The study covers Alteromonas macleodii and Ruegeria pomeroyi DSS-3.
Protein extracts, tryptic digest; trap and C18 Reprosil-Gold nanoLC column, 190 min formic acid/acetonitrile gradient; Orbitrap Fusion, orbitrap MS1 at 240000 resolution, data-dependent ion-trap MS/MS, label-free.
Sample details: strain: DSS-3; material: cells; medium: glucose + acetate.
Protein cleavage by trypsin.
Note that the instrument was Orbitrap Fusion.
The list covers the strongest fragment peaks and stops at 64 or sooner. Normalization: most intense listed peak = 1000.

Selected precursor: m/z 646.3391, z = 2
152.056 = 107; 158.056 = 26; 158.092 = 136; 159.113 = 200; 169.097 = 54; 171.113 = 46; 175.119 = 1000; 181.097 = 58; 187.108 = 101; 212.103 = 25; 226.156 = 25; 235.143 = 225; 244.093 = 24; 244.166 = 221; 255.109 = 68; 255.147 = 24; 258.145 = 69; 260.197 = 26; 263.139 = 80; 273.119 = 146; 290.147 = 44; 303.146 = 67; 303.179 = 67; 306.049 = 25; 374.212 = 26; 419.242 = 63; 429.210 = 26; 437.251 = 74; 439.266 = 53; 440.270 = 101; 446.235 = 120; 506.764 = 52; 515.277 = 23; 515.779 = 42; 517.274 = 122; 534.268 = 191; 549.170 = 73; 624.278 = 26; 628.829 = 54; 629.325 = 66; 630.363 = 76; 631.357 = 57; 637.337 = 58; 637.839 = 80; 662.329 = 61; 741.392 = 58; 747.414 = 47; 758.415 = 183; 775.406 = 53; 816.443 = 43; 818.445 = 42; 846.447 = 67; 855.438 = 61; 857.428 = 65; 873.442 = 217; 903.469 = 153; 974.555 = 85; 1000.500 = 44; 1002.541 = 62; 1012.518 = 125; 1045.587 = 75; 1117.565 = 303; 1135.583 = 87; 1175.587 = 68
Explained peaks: 175.119 = y1+ +R, 290.147 = y2+ +D, 446.235 = y4+ +GV, 517.274 = y5+ +A, 630.363 = y6+ +L, 758.415 = y7+ +Q, 873.442 = y8+ +D, 515.277 = y9++ +R, 263.139 = b2+ +VY, 419.242 = b3+ +R, 534.268 = b4+ +D, 662.329 = b5+ +Q, 775.406 = b6+ +L, 846.447 = b7+ +A, 903.469 = b8+ +G, 1002.541 = b9+ +V, 1117.565 = b10+ +D, 158.092 = y1-NH3+, 273.119 = y2-NH3+, 429.210 = y4-NH3+, 741.392 = y7-NH3+, 855.438 = y8-H2O+, 1012.518 = y9-NH3+, 506.764 = y9-NH3++, 1175.587 = y10-NH3+, 235.143 = a2+, 747.414 = a6+, 637.337 = prec-H2O++, 244.093 = DQ internal, 637.839 = prec-H2O++ M+1
Proposed peptide: VYRDQLAGVDR [secure]
PTMs: none; Chemical formula: C55H90N18O18; Share of listed intensity explained: 64%; Backbone bonds with an ion: 9 of 10; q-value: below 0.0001; Protein match: Cytochrome c-type biogenesis protein CycH (cycH, Q5LQY3); Organism: Ruegeria pomeroyi; Residues whose order the peaks leave open: V1-Y2